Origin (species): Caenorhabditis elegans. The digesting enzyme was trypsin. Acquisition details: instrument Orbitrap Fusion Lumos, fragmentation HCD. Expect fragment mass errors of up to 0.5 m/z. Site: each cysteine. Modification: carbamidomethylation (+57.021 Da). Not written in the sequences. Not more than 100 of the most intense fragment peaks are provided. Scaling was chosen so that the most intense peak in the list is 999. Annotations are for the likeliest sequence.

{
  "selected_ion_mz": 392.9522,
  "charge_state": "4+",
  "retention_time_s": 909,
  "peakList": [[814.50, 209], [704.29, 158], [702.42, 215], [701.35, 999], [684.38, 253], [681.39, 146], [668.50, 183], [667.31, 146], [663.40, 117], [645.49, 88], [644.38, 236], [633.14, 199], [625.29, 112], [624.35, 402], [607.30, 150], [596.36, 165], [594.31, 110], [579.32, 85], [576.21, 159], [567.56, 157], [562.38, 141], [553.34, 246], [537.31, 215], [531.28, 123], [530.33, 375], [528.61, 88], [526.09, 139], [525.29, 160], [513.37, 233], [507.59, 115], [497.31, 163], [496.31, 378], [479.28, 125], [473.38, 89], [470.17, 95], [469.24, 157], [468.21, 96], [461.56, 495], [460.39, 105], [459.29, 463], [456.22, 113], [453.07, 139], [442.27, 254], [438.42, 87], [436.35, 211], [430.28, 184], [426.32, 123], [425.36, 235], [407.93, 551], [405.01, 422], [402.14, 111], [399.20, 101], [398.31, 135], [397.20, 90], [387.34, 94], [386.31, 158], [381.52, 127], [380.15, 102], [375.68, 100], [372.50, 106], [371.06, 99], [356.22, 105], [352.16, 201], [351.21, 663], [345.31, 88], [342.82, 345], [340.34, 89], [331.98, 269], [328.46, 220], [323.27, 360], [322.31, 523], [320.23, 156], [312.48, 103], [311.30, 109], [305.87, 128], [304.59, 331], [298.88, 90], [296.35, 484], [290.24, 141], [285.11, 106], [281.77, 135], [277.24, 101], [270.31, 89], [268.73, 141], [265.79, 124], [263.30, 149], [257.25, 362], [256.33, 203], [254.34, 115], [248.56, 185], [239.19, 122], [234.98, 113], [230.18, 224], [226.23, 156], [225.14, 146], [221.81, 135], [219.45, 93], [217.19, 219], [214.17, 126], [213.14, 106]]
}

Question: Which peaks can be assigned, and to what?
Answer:
mz,ion
322.31,y2
351.21,y6++
407.93,y7++
459.29,y3
460.39,y3 isotope
473.38,y8++
479.28,b5-NH3
496.31,b5
497.31,b5 isotope
530.33,y4
531.28,y4 isotope
537.31,y9++
594.31,y10++
607.30,b6-NH3
624.35,b6 or b12++
644.38,y5
645.49,y5 isotope
701.35,y6
702.42,y6 isotope
814.50,y7

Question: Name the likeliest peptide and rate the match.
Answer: APRGNQMLGNAHFR
Confidence in the match: 99%
Next best: n/a

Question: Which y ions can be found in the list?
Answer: y2, y3, y4, y5, y6, y7, y8, y9 and y10.

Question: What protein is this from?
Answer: Large ribosomal subunit protein eL13 (rpl-13, P91128), residues 2 to 15.

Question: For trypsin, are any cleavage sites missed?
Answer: The chain stayed uncut after R3, which makes 1.